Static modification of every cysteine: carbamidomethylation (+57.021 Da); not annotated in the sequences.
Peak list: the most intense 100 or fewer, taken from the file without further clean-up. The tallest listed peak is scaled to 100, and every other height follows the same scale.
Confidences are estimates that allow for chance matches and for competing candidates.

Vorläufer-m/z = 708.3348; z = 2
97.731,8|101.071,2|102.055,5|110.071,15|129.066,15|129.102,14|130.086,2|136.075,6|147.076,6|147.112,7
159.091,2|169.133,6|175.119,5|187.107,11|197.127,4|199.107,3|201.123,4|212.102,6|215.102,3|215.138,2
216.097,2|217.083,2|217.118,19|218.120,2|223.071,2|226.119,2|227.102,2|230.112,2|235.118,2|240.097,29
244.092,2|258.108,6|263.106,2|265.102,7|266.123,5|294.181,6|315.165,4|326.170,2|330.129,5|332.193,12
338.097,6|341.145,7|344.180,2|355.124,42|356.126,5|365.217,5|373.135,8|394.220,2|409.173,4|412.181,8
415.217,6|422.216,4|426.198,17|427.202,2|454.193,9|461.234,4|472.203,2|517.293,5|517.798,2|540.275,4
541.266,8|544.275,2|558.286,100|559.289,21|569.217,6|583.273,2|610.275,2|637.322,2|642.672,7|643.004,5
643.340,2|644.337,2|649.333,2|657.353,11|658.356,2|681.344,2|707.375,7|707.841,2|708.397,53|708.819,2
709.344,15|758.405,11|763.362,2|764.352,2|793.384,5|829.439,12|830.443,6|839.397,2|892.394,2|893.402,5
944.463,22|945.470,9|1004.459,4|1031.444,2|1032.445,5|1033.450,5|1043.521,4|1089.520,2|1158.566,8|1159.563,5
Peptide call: EQDVDATVPENAK
Match confidence: confident
Mods: none | Formula: C58H94N16O25 | Theoretical neutral mass: 1414.6576 Da | Error: -1.8 ppm | Share of listed intensity explained: 60% | Bond coverage: 10 of 12 | Source protein: Jouberin (Ahi1, Q8K3E5) | Location: 136-148 | Species: Mus musculus | Stretches of unproven order: E1-Q2, N11-A12
Peak identities: 147.11 -> y1 +K, 332.19 -> y3 +NA, 461.23 -> y4 +E, 558.29 -> y5 +P, 657.35 -> y6 +V, 758.41 -> y7 +T, 829.44 -> y8 +A, 415.22 -> y8^2, 944.46 -> y9 +D, 1043.52 -> y10 +V, 1158.57 -> y11 +D, 258.11 -> b2 +EQ, 373.14 -> b3 +D, 472.20 -> b4 +V, 129.10 -> y1-H2O, 130.09 -> y1-NH3, 201.12 -> y2-NH3, 315.17 -> y3-NH3, 540.28 -> y5-H2O, 541.27 -> y5-NH3, 240.10 -> b2-H2O, 355.12 -> b3-H2O, 454.19 -> b4-H2O, 569.22 -> b5-H2O, 102.06 -> a1, 230.11 -> a2, 169.13 -> int. VP-CO, 187.11 -> int. DV-CO, 197.13 -> int. VP, 199.11 -> int. PE-CO, 215.10 -> int. DV, 216.10 -> int. QD-CO, 227.10 -> int. PE, 244.09 -> int. QD, 326.17 -> int. VPE, 330.13 -> int. DVD, 341.15 -> int. PEN, 412.18 -> int. PENA, 101.07 -> immonium Q, 356.13 -> b3-H2O iso1, 559.29 -> y5 iso1, 658.36 -> y6 iso1, 830.44 -> y8 iso1, 945.47 -> y9 iso1, 1159.56 -> y11 iso1

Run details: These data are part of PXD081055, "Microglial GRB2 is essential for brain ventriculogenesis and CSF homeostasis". Sampled organism(s): Mus musculus. Enzyme: trypsin. Precursors were fragmented using HCD; instrument: Q Exactive Plus.